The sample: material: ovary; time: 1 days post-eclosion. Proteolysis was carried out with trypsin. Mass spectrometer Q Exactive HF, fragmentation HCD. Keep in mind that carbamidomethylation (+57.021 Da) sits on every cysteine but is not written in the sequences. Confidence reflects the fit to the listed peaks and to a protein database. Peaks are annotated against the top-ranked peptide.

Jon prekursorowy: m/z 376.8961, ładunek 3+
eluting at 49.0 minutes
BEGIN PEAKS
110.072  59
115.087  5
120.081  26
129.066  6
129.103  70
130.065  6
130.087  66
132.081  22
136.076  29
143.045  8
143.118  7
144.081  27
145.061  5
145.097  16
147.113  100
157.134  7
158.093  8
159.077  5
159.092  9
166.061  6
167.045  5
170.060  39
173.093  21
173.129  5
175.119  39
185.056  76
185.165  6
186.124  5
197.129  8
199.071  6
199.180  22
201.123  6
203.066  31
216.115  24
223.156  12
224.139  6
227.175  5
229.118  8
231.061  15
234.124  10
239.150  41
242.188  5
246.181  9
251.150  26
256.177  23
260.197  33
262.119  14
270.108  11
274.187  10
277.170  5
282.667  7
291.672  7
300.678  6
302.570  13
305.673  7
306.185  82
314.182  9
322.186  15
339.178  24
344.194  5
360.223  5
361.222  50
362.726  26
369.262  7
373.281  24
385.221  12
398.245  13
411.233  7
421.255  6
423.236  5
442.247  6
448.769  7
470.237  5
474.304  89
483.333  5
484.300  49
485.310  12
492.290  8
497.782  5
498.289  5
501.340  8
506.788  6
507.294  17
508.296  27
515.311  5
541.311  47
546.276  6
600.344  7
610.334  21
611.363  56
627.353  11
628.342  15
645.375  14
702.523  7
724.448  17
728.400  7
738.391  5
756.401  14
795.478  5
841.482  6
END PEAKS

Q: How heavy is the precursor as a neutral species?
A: 1127.666 Da, found by subtracting 1.00728 from the m/z and multiplying the difference by 3.

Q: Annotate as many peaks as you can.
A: 147.11 (y1 +K); 260.20 (y2 +I); 373.28 (y3 +L); 501.34 (y4 +Q); 515.31 (y9^2); 256.18 (b2 +VR); 369.26 (b3 +L); 541.31 (b5 +DG); 628.34 (b6 +S); 756.40 (b7 +Q); 129.10 (y1-H2O); 130.09 (y1-NH3); 242.19 (y2-H2O); 483.33 (y4-H2O); 506.79 (y9-NH3^2); 239.15 (b2-NH3); 120.08 (b2-NH3^2); 610.33 (b6-H2O); 305.67 (b6-H2O^2); 738.39 (b7-H2O); 600.34 (a6); 385.22 (int(RLD))

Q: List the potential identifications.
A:
#1 VRLDGSQLIK (prob. 99%)

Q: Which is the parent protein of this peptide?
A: Nuclear inhibitor of protein phosphatase 1 (GEV33_009855, A0A8J6HEK1), residues 1296 to 1305.

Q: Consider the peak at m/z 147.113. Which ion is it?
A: Peak m/z 147.113 -> y1: the last residue (K), charge 1+.